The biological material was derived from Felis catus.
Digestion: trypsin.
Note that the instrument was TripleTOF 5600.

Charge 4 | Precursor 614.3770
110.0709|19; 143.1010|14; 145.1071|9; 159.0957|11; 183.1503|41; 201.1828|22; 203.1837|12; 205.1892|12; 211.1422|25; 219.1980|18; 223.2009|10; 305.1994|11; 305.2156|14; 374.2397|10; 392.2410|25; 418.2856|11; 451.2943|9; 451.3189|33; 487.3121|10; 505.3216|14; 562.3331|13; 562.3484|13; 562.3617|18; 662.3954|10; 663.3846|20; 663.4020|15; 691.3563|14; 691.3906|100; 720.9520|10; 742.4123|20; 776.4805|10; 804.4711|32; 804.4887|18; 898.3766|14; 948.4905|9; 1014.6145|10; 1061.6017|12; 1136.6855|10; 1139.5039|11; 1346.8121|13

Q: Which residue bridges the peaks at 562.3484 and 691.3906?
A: Peak-to-peak difference 129.0422; matches glutamate (E), residue mass 129.0426.

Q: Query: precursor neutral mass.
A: 2453.479 Da, calculated as (m/z − 1.00728) × 4.

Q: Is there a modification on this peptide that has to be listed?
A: Yes. To be listed: an iTRAQ 8-plex tag on the N-terminus, an iTRAQ 8-plex tag on K13 and an iTRAQ 8-plex tag on K14.

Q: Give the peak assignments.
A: 451.3189 [y_1 +K(+304.21)], 720.9520 [y_7^2], 392.2410 [b_1 +(+304.21)-S], 505.3216 [b_2 +L], 562.3484 [b_3 +G], 691.3906 [b_4 +E], 804.4711 [b_5 +I], 1014.6145 [b_7 +PI], 662.3954 [y_6-H2O^2], 487.3121 [b_2-H2O], 776.4805 [a_5]

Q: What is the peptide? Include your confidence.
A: (+304.21)-SLGEIPIVESEIK(+304.21)K(+304.21)
Estimated confidence: 99%
Could also be: none

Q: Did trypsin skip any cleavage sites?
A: 1, C-terminal to K13.

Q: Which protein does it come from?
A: Coatomer subunit beta (COPB1, A0ABI7YNT6), residues 482 to 495.

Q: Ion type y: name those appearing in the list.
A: y1 and y7.

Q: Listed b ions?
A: b1, b2, b3, b4, b5 and b7.